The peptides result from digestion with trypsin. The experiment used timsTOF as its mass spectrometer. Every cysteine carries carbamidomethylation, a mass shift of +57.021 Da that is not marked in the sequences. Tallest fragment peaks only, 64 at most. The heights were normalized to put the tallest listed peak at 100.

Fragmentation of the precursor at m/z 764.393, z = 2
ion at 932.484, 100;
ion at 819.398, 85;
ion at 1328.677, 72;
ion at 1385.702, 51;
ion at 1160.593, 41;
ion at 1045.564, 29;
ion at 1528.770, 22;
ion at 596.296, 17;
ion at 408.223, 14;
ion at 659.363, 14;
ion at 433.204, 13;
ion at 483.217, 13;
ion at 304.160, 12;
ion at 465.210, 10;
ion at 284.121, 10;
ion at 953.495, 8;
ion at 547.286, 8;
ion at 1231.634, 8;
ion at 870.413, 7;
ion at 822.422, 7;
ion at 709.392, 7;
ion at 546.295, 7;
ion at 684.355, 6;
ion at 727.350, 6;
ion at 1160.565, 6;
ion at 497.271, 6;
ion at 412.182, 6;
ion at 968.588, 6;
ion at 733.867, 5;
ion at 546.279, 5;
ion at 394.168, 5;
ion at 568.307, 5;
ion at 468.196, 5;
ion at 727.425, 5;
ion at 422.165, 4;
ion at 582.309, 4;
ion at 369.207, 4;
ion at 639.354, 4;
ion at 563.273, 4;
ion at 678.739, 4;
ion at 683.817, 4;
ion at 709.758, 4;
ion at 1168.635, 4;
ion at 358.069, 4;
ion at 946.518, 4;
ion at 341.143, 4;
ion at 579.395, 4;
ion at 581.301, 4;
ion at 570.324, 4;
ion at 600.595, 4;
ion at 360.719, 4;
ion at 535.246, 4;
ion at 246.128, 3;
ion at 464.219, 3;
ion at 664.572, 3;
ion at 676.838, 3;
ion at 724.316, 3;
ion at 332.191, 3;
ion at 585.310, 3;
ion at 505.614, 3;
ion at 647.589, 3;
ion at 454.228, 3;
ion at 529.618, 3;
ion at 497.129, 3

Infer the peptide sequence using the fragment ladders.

Precursor at m/z 764.393 and 2+, hence neutral mass 1526.771 Da.

Stepping through the y ions from the C-terminus, beginning from water plus a proton (19.018):
y2 304.160: +285.142 = a gap that may be E + R, or V + W (this step gives no order)
y3 433.204: +129.044 = E
y4 546.295: +113.091 = L/I
y5 659.363: +113.068 = L/I
y6 819.398: +160.035 = C(+57.02)
y7 932.484: +113.086 = L/I
y8 1045.564: +113.080 = L/I
y9 1160.593: +115.029 = D
y10 1231.634: +71.041 = A
y11 1328.677: +97.043 = P
y12 1385.702: +57.025 = G
Difference between MH+ and the last y ion: 142.08 = tentatively A + A

The b series goes from the N-terminus, and its starting value is a proton (1.007):
b? 483.217: +482.210 = unidentified residues
b? 596.296: +113.079 = L/I
b? 709.392: +113.096 = L/I

Putting the steps together: [gap 142.08]GPADLLCLLE[gap 285.142]. This is not a full sequence. L = Leu or Ile.

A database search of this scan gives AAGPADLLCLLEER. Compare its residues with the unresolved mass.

AA accounts for the 142.08 gap (calc. 142.074).
ER accounts for the 285.142 gap (calc. 285.144).
Calculated mass 1526.776 Da; observed 1526.771 Da.

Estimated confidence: very strong
Marked peaks: 284.121 -> int(PAD), 304.160 -> y2+, 341.143 -> int(GPAD), 433.204 -> y3+, 465.210 -> b6-H2O+, 483.217 -> b6+, 546.295 -> y4+, 568.307 -> a7+, 596.296 -> b7+, 659.363 -> y5+, 684.355 -> y12-H2O++, 709.392 -> b8+, 819.398 -> y6+, 932.484 -> y7+, 1045.564 -> y8+, 1160.593 -> y9+, 1231.634 -> y10+, 1328.677 -> y11+, 1385.702 -> y12+